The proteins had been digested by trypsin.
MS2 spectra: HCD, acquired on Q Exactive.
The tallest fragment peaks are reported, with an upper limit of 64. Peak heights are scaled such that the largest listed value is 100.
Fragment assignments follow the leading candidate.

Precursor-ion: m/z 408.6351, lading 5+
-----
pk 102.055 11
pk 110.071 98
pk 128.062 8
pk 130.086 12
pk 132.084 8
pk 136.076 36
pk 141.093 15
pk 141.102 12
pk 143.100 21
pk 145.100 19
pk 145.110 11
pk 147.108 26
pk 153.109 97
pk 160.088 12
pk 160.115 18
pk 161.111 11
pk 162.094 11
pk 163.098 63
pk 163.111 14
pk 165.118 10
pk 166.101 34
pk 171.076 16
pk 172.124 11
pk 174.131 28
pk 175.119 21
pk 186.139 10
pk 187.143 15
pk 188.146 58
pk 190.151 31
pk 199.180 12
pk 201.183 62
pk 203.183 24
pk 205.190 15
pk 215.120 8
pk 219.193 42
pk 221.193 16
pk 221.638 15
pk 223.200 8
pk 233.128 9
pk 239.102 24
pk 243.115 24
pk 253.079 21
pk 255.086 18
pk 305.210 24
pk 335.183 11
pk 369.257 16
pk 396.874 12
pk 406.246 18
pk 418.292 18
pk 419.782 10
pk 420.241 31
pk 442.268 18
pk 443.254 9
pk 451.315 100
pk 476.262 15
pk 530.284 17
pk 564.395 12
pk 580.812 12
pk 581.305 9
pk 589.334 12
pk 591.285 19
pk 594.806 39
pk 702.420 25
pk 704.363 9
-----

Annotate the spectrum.
102.06 E immonium, 110.07 H immonium, 136.08 Y immonium, 221.64 b1++, 305.21 tag ion, 396.87 b7+++, 420.24 b4++, 442.27 b1, 451.32 y1, 530.28 b6++, 589.33 b2, 594.81 b7++, 702.42 b3

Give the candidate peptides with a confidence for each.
{"(+304.21)-HFIHYGELTSVK(+304.21)": 0.99}

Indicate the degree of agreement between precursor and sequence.
Theoretical m/z = 408.6365, thus error = -3.4 ppm.